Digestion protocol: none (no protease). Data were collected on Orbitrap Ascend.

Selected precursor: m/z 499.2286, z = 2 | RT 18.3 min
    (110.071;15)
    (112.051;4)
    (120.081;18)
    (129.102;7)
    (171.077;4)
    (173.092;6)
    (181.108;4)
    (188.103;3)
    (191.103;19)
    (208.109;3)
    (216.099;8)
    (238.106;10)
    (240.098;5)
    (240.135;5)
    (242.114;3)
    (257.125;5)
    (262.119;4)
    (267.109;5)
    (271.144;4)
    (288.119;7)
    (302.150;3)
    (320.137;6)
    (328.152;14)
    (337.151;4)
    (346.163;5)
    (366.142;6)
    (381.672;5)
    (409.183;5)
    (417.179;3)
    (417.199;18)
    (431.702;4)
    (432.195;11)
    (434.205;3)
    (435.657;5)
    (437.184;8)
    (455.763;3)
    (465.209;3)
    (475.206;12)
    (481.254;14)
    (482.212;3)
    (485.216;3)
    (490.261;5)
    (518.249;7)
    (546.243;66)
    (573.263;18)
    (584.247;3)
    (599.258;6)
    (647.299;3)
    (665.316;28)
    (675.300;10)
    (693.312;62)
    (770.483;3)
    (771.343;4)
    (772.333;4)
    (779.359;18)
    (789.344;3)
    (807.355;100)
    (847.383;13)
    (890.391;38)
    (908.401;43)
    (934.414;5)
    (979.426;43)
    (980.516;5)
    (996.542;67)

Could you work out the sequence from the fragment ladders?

A precursor at m/z 499.2286 with charge 2+ means a neutral mass of 996.443 Da.

With a proton (1.007) as the starting point, the b ladder from the N-terminus reads:
b 346.163: +345.156 = a gap, left open
b 475.206: +129.043 = E
b 546.243: +71.037 = A
b 693.312: +147.069 = F
b 807.355: +114.043 = N
b 908.401: +101.046 = T
(MH+ - H2O) less the final b ion: 71.04 = A

From these steps alone: {345.156}EAFNTA.

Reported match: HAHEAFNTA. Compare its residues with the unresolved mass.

345.156 Da is HAH, whose residues add up to 345.155.
Peptide mass: 996.441 Da (calculated).

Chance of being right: 0.99
Annotation: H immonium (110.071), F immonium (120.081), y2-H2O (173.092), a2 (181.108), internal NT-CO (188.103), y2 (191.103), internal NT (216.099), b4²⁺ (238.106), internal FN (262.119), internal HE (267.109), y3-NH3 (288.119), b3-H2O (328.152), b3 (346.163), internal AHEA (409.183), y4-H2O (434.205), b4 (475.206), internal HEAF (485.216), a5 (518.249), b5 (546.243), a6 (665.316), b6-H2O (675.300), b6 (693.312), y7-H2O (771.343), y7-NH3 (772.333), a7 (779.359), b7 (807.355), b8-H2O (890.391), b8 (908.401)